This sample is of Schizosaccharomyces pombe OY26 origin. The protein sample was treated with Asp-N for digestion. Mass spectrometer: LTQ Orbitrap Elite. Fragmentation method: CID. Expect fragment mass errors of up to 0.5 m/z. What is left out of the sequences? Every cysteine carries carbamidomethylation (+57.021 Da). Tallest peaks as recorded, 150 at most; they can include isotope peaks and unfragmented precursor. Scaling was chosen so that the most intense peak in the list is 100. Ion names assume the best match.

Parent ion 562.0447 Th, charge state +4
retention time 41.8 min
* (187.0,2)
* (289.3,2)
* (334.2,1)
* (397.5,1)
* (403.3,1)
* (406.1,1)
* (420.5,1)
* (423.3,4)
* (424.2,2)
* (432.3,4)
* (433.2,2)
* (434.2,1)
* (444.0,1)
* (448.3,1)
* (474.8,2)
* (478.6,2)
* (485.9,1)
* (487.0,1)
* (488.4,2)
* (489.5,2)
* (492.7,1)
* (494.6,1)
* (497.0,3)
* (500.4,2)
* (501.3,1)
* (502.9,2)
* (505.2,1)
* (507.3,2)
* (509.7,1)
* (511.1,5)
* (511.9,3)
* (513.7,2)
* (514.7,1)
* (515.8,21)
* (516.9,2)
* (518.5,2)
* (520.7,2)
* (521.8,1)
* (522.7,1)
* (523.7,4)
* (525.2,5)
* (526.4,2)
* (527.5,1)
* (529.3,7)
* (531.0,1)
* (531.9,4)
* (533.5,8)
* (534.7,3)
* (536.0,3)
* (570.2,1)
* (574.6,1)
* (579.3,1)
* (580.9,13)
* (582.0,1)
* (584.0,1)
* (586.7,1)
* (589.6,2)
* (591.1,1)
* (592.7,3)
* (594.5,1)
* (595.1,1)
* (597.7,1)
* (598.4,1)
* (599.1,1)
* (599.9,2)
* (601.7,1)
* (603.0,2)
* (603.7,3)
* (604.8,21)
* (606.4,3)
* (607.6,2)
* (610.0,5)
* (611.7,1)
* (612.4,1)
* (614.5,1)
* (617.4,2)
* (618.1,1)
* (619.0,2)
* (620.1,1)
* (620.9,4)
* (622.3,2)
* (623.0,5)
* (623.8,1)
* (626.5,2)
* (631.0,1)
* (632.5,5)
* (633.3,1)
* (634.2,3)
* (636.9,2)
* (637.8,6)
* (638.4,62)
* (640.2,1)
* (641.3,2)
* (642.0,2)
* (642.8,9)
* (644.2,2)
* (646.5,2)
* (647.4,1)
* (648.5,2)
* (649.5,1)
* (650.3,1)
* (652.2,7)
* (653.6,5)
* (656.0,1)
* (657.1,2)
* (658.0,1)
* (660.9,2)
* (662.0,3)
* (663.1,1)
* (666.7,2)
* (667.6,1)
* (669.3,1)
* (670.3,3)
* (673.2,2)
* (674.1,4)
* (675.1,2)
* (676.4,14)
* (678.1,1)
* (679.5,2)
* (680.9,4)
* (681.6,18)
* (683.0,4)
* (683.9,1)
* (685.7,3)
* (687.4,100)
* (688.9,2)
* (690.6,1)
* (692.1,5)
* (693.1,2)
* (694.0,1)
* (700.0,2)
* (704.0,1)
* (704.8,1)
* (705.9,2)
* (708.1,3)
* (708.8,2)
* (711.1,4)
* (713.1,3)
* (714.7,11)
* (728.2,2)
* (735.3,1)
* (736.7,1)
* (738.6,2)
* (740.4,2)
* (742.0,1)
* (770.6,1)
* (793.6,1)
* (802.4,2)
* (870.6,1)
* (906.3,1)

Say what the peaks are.
187.0  b2
580.9  y14 3+
604.8  y15 3+
610.0  y10 2+
638.4  y16 3+
687.4  y17 3+

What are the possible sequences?
DAFTAHQKKILEQKREESS, confident, 99%

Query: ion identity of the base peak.
The peak at m/z 687.4 is assigned to y17 3+, which represents the last 17 residues (FTAHQKKILEQKREESS), charge 3+.

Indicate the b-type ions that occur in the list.
b2.

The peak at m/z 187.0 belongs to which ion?
It is b2 at m/z 187.0: the first 2 residues (DA), charge 1+.

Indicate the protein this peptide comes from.
Eukaryotic translation initiation factor 5B (SPAC56F8.03, Q10251), residues 920 to 938.